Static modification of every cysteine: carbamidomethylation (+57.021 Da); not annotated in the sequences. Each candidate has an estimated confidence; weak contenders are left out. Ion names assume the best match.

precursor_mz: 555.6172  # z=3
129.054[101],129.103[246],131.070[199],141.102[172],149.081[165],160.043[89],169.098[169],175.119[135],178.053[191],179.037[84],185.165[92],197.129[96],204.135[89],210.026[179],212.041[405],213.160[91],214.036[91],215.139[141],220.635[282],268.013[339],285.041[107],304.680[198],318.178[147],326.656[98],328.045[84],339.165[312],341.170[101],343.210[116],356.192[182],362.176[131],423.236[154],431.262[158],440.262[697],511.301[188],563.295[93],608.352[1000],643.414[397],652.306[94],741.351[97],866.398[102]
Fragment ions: 175.119 -> y1 +R; 343.210 -> y3 +PA; 440.262 -> y4 +P; 220.635 -> y4^2; 511.301 -> y5 +A; 608.352 -> y6 +P; 304.680 -> y6^2; 741.351 -> b8; 423.236 -> y4-NH3; 652.306 -> b7-H2O
Ranking:
#1 TPGNQATAASGTPAPPAR	90%
Modified residues: none; Elemental formula: C69H113N23O25; Calculated monoisotopic mass: 1663.8278 Da; Error: +1.2 ppm; Share of listed intensity explained: 38%; Cleavages seen: 6 of 17; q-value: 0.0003

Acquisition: The sample derives from Mus musculus. The sample: material: testis lysate; time: 17-18 days postpartum; treatment: anti-DICER immunoprecipitation; extract: immunoprecipitate, on-bead trypsin digest. Digested with trypsin. Data were collected with HCD fragmentation on Q Exactive HF-X.